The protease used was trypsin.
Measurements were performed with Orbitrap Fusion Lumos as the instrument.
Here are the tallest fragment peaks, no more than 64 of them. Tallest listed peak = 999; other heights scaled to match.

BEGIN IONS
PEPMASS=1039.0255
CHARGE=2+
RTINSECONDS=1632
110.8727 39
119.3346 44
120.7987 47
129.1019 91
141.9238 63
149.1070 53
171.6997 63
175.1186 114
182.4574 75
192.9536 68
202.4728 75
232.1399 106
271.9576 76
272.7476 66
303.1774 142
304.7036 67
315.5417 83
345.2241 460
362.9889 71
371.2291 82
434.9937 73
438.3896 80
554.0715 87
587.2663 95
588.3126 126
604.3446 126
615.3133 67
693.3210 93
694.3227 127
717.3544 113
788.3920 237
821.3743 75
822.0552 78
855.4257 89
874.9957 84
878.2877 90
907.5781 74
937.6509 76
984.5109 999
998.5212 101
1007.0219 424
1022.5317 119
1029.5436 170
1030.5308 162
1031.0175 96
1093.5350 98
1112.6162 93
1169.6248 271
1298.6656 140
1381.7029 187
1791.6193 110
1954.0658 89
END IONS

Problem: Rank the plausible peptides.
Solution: KLENFM[Oxidation]EGKPVAEQDIGR
Probability correct: 99%
Runners-up: none

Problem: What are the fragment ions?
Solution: 984.5109 -> y9 | 345.2241 -> y3 | 1007.0219 -> precursor-CH4SO(2+) | 1169.6248 -> y11 | 788.3920 -> y7 | 1381.7029 -> y13-CH4SO | 1029.5436 -> b9-CH4SO | 1298.6656 -> y12 | 588.3126 -> y5 | 175.1186 -> y1 | 717.3544 -> y6 | 232.1399 -> y2 | 1093.5350 -> b9 | 1112.6162 -> y10 | 371.2291 -> b3 | 615.3133 -> b5-NH3

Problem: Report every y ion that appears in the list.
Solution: y1, y2, y3, y5, y6, y7, y9, y10, y11 and y12.

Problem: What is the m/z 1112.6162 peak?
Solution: That peak, m/z 1112.6162, is y10: the last 10 residues (KPVAEQDIGR), charge 1+.